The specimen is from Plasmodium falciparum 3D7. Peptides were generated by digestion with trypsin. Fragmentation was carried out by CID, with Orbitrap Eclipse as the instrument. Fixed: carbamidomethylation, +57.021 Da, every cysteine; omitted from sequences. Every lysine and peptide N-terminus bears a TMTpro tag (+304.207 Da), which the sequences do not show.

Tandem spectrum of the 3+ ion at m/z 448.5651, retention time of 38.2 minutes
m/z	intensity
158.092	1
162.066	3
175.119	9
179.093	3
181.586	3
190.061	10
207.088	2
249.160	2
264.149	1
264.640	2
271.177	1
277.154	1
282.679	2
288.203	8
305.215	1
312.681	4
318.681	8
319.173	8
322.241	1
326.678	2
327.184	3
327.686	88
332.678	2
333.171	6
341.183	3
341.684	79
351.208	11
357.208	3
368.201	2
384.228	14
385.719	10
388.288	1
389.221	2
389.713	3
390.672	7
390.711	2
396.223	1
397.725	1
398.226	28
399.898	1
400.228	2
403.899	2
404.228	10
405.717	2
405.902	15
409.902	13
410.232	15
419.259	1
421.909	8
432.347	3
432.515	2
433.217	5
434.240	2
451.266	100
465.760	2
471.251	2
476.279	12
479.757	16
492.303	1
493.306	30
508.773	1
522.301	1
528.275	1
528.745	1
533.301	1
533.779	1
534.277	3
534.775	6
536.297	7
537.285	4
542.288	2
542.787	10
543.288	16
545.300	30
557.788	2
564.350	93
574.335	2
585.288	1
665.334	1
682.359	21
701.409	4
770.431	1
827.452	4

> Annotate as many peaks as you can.
451.27 is y3; 564.35 is y4; 341.68 is b4-H3PO4²⁺; 545.30 is b3-H3PO4; 398.23 is b5-H3PO4²⁺; 682.36 is b4-H3PO4; 479.76 is b6-H3PO4²⁺; 476.28 is b2; 351.21 is y5²⁺; 385.72 is y6-H3PO4²⁺; 175.12 is y1; 288.20 is y2; 536.30 is b7-H3PO4²⁺; 390.67 is b4²⁺; 827.45 is y7-H3PO4; 701.41 is y5; 434.24 is y3-NH3; 282.68 is y4²⁺; 249.16 is int. IY-CO; 271.18 is y2-NH3; 770.43 is y6-H3PO4; 528.75 is b6²⁺; 305.22 is cleaved tag; 419.26 is b1; 158.09 is y1-NH3; 585.29 is b7²⁺; 277.15 is int. IY

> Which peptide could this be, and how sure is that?
NGS[Phospho]HIYLR (99%)

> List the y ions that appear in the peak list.
y1, y2, y3, y4 and y5.

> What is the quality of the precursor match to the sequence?
The expected m/z is 448.5646, making the error +1.1 ppm.

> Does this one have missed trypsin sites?
No, none.

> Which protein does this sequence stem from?
MATH and LRR domain-containing protein PFE0570w (PFE0570w, Q8I3Z1), residues 9178 to 9185.